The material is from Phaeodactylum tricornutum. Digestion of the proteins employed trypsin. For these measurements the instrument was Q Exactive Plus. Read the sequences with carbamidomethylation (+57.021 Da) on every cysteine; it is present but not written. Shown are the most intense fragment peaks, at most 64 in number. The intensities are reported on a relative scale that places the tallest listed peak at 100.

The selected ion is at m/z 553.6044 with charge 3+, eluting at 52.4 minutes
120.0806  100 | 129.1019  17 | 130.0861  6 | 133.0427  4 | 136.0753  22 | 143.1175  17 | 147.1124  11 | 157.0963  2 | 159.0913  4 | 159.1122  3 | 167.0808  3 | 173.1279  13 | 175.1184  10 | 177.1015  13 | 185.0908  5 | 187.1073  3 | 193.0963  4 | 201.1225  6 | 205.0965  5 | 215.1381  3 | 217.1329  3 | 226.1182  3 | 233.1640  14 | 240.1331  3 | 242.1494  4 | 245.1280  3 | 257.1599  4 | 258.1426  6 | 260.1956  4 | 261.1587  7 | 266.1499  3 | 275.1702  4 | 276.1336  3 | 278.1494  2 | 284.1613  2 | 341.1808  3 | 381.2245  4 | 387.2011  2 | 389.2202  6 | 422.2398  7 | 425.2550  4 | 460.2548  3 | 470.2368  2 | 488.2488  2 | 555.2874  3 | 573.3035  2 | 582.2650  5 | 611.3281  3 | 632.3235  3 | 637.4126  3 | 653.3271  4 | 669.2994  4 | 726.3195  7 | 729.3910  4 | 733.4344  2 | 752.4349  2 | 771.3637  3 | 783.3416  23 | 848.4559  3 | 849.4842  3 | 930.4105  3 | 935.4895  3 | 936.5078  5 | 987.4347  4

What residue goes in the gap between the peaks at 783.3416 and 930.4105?
The gap comes to 147.0689. The residue that fits is phenylalanine (F), residue mass 147.0684.

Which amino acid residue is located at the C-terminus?
Lysine, written K.

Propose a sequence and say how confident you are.
FLQPSVGFGGSCFQK [99%]

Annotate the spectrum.
120.0806 imm(F)
129.1019 y1-H2O
130.0861 y1-NH3
133.0427 imm(C(cam))
147.1124 y1
157.0963 int(VG)
159.1122 int(SV-CO)
167.0808 int(PS-H2O)
177.1015 int(GF-CO)
185.0908 int(PS)
187.1073 int(SV)
205.0965 int(GF)
226.1182 int(QP)
233.1640 a2
242.1494 int(LQ)
257.1599 y2-H2O
258.1426 y2-NH3
261.1587 b2
266.1499 int(PSV-H2O)
275.1702 y2
276.1336 int(FQ)
284.1613 int(PSV)
341.1808 int(PSVG)
389.2202 b3
422.2398 y3
488.2488 int(PSVGF)
555.2874 b5-H2O
573.3035 b5
582.2650 y4
669.2994 y5
726.3195 y6
729.3910 b7
783.3416 y7
930.4105 y8
987.4347 y9

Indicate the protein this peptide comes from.
UDP-glucose 6-dehydrogenase (PTTT1_LOCUS43523, A0A8J9SGH1), residues 235 to 249.

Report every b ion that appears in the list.
b2, b3, b5 and b7.

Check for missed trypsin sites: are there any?
Missed sites: 0.

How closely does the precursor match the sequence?
The calculated m/z comes out at 553.6047, for an error of -0.5 ppm.